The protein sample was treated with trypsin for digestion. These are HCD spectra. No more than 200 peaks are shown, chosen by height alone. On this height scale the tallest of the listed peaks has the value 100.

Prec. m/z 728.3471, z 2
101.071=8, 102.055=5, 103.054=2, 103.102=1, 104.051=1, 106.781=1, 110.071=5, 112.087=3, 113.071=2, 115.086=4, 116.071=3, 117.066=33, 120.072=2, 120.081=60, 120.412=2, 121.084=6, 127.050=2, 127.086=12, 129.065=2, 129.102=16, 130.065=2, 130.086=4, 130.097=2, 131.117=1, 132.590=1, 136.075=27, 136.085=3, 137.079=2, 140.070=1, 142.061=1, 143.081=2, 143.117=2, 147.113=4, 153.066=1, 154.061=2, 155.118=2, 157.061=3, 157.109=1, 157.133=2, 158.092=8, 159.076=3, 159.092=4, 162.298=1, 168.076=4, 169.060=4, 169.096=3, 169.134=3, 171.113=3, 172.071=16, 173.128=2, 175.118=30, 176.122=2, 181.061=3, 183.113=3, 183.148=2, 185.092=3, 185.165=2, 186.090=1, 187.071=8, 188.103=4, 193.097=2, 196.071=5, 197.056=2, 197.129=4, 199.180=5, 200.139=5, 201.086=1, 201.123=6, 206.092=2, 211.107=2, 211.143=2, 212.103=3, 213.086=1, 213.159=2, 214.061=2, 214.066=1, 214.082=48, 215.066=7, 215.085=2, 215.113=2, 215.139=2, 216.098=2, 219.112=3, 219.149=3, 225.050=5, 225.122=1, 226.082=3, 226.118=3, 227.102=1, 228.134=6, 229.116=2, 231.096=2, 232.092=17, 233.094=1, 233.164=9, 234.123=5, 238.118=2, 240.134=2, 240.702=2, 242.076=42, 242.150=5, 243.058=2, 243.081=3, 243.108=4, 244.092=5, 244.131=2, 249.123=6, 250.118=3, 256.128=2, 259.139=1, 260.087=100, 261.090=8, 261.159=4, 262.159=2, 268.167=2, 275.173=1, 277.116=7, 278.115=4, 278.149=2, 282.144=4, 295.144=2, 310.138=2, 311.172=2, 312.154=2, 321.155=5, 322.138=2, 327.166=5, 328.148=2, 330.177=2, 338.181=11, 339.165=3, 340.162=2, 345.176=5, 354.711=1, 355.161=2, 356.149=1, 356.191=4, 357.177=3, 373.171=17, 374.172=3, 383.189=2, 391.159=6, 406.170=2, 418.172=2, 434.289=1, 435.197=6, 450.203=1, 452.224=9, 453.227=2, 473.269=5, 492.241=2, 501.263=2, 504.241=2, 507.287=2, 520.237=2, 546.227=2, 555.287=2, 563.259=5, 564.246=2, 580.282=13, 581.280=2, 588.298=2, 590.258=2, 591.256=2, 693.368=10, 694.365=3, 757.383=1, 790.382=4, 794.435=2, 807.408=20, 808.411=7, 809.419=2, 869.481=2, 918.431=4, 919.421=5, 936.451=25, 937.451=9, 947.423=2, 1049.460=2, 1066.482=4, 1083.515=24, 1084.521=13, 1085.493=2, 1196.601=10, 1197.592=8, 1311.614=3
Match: (cam)-SDLFENLQNYR
Conf.: 0.70
Runners-up: none of these (prob. 0.30)
Observed mass: 1454.680 Da
Fragment ions: 175.12 y1; 338.18 y2; 452.22 y3; 580.28 y4; 693.37 y5; 807.41 y6; 936.45 y7; 1083.52 y8; 1196.60 y9; 260.09 b2; 373.17 b3; 520.24 b4; 157.11 y1-H2O; 158.09 y1-NH3; 321.16 y2-NH3; 435.20 y3-NH3; 563.26 y4-NH3; 790.38 y6-NH3; 918.43 y7-H2O; 919.42 y7-NH3; 242.08 b2-H2O; 355.16 b3-H2O; 117.07 a1; 232.09 a2; 345.18 a3; 492.24 a4; 200.14 internal-NL-CO; 201.12 internal-DL-CO; 215.11 internal-QN-CO; 216.10 internal-EN-CO; 226.08 internal-EN-H2O; 228.13 internal-NL; 229.12 internal-DL; 233.16 internal-LF-CO; 242.15 internal-LQ; 243.11 internal-QN; 244.09 internal-EN; 249.12 internal-FE-CO; 250.12 internal-NY-CO; 261.16 internal-LF; 277.12 internal-FE; 278.12 internal-NY; 339.17 internal-ENL-H2O; 356.19 internal-NLQ; 357.18 internal-ENL; 391.16 internal-FEN; 406.17 internal-QNY; 504.24 internal-LFEN; 101.07 Q immonium; 102.06 E immonium; 112.09 R-NH3 immonium; 120.08 F immonium; 136.08 Y immonium; 121.08 F immonium 13C; 137.08 Y immonium 13C; 176.12 y1 13C; 233.09 a2 13C; 243.08 b2-H2O 13C; 261.09 b2 13C; 374.17 b3 13C; 453.23 y3 13C; 808.41 y6 13C; 809.42 y6 13C2; 937.45 y7 13C; 1084.52 y8 13C